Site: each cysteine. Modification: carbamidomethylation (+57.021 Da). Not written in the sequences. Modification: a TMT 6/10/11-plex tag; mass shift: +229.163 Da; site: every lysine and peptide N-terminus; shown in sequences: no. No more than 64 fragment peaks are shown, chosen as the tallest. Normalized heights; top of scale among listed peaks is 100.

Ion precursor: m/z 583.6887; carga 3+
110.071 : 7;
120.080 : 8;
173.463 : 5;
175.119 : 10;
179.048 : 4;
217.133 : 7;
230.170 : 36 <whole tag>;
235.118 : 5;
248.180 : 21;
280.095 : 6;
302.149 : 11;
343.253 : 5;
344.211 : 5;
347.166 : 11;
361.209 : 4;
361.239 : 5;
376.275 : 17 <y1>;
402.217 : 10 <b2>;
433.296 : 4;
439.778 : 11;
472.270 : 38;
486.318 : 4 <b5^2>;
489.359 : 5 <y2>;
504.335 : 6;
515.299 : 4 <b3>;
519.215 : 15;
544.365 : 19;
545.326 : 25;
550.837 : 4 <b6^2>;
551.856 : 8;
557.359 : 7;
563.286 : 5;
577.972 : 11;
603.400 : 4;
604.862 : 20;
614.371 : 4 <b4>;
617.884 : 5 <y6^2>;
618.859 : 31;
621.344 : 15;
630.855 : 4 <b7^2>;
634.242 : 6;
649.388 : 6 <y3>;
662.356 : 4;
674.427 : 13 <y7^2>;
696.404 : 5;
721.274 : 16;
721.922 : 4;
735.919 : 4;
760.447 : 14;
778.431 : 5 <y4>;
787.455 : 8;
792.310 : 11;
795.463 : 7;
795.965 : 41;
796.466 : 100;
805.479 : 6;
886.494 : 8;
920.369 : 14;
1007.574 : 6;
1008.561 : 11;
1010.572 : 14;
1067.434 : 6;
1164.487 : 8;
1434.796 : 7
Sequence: GDIVKECLK, fairly high, 90%
Modified residues: only the fixed ones | Formula: C69[13C]12H140N15[15N]3O21S | Mass error: -1.8 ppm | Share of listed intensity explained: 16% | Bond coverage: 7 of 8 | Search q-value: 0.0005 | Source protein: NADP-dependent oxidoreductase domain-containing protein (CTHT_0073980, G0SI00)

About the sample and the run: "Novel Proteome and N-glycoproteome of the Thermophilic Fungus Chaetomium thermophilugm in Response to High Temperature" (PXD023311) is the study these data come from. Sample species: Thermochaetoides thermophila. Conditions of this sample: strain: CGMCC 3.17990; material: mycelium; medium: CCM medium; time: 3 days growth; temperature: 30, 50 and 55 °C mixed in one TMT set; fraction: 6. Protein cleavage by trypsin. Peptides were fragmented with HCD and the spectra were recorded on Q Exactive Plus.